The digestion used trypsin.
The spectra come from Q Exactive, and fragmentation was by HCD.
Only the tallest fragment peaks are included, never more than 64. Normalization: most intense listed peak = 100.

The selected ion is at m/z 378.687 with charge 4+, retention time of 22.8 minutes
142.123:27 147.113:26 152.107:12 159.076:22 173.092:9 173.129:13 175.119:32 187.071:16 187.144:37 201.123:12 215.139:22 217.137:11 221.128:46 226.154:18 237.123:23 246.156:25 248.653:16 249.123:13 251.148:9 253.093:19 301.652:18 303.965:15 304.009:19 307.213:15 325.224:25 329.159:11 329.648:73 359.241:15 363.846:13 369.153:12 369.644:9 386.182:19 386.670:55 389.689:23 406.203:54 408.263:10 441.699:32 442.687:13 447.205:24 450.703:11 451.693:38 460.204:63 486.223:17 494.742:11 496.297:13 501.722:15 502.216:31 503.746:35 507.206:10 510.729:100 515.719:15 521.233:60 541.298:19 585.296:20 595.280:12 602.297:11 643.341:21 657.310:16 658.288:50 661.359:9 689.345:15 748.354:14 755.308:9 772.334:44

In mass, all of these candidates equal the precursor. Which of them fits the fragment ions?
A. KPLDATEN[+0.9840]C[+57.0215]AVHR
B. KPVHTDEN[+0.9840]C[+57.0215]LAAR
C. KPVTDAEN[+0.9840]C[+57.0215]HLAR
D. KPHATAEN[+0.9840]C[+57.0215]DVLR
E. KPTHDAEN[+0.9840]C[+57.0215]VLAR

Candidate C: KPVTDAEN[+0.9840]C[+57.0215]HLAR. Totals of matched b and y ions: 3 for A, 4 for B, 11 for C, 2 for D and 4 for E.

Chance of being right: 98%
Peak assignments: 441.699 y7-H2O++, 175.119 y1, 246.156 y2, 325.224 b3, 386.182 y6++, 541.298 b5, 226.154 b2, 486.223 y8++, 248.653 y4++, 359.241 y3, 307.213 b3-H2O, 496.297 y4, 450.703 y7++, 408.263 b4-H2O